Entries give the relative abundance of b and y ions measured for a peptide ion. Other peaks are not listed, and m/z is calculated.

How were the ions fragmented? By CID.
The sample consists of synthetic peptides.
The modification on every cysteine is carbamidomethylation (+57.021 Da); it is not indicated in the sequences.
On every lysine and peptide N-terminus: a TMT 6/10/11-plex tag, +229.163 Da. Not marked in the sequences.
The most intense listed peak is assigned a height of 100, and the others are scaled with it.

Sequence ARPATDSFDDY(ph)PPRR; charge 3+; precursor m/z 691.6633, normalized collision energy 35
263.166 : 2 [y4 2+]
301.207 : 2 [b1]
313.203 : 1 [b4 2+]
363.727 : 1 [b5 2+]
384.681 : 3 [y5 2+]
421.240 : 28 [b6 2+]
428.273 : 1 [y3]
442.195 : 1 [y6 2+]
457.308 : 2 [b2]
464.756 : 2 [b7 2+]
525.326 : 5 [y4]
538.290 : 2 [b8 2+]
554.361 : 1 [b3]
573.242 : 1 [y8 2+]
595.804 : 35 [b9 2+]
616.758 : 4 [y9 2+]
625.398 : 2 [b4]
653.317 : 100 [b10 2+]
674.272 : 12 [y10 2+]
726.446 : 1 [b5]
768.355 : 17 [y5]
774.832 : 8 [b11 2+]
823.358 : 2 [b12 2+]
841.473 : 4 [b6]
883.382 : 9 [y6]
928.505 : 1 [b7]
949.935 : 4 [b14 2+]
998.409 : 1 [y7]
1190.600 : 2 [b9]
1232.510 : 6 [y9]
1305.627 : 2 [b10]

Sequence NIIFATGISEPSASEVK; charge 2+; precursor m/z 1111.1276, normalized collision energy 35
344.213 : 10 [b1]
376.276 : 10 [y1]
457.297 : 25 [b2]
475.344 : 9 [y2]
570.381 : 34 [b3]
604.387 : 4 [y3]
691.419 : 9 [y4]
717.450 : 33 [b4]
762.456 : 5 [y5]
788.487 : 30 [b5]
849.488 : 3 [y6]
889.534 : 24 [b6]
946.541 : 100 [y7]
1059.640 : 32 [b8]
1075.583 : 17 [y8]
1146.672 : 17 [b9]
1162.615 : 44 [y9]
1275.699 : 42 [y10]
1332.721 : 30 [y11]
1433.769 : 25 [y12]
1459.799 : 2 [b12]
1504.806 : 20 [y13]
1530.837 : 2 [b13]
1617.869 : 1 [b14]
1651.874 : 21 [y14]
1746.911 : 5 [b15]
1764.958 : 9 [y15]
1845.980 : 5 [b16]
1878.042 : 2 [y16]

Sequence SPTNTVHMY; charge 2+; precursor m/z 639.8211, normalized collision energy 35
313.122 : 3 [y2]
317.202 : 1 [b1]
414.255 : 1 [b2]
450.181 : 17 [y3]
483.764 : 100 [b7 2+]
549.249 : 45 [y4]
629.346 : 2 [b4]
730.393 : 8 [b5]
829.462 : 56 [b6]
962.440 : 2 [y8]
966.521 : 6 [b7]